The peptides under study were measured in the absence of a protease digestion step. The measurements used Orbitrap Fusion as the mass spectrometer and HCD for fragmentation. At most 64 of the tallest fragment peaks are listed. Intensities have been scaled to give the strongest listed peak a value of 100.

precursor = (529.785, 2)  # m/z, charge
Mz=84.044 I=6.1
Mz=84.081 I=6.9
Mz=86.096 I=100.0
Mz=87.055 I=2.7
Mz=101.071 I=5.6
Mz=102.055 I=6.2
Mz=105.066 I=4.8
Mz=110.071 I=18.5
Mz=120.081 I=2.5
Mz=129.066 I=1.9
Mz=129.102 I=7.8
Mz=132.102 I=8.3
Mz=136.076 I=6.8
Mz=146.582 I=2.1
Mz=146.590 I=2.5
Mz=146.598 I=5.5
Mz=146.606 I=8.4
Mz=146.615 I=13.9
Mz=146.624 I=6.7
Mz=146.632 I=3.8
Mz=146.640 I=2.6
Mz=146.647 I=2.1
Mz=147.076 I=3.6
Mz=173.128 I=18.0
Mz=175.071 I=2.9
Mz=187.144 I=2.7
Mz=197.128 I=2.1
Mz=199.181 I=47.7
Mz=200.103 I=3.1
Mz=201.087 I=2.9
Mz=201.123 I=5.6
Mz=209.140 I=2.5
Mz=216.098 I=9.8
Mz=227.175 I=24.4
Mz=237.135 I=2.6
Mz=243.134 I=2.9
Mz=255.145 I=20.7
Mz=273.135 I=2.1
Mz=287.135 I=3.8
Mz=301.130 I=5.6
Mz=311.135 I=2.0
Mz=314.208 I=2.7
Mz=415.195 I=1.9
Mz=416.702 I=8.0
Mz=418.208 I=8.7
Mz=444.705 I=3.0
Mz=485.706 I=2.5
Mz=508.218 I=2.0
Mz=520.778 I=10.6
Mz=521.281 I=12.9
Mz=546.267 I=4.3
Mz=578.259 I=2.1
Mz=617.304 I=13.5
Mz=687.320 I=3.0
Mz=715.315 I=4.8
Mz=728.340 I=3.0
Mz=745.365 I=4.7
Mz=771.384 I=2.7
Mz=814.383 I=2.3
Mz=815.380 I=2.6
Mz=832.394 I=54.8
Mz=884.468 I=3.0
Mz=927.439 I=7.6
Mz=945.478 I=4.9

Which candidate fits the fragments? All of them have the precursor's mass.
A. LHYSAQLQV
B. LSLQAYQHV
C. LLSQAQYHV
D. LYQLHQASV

Answer: C, LLSQAQYHV. b and y ion matches: 1 for A, 7 for B, 10 for C and 1 for D.

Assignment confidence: 0.99
Labelled peaks: immonium Q-NH3 (84.044), immonium L/I (86.096), immonium Q (101.071), immonium H (110.071), immonium Y (136.076), internal LS-CO (173.128), a2 (199.181), internal QA (200.103), internal LS (201.123), internal SQ (216.098), b2 (227.175), y2-H2O (237.135), y2 (255.145), internal YH-CO (273.135), internal SQA (287.135), internal YH (301.130), b3 (314.208), internal SQAQ (415.195), y7^2 (416.702), y3 (418.208), prec-H2O^2 (520.778), prec-H2O^2 13C (521.281), y4 (546.267), y5 (617.304), y6-NH3 (728.340), y6 (745.365), y7-H2O (814.383), y7 (832.394), y8 (945.478)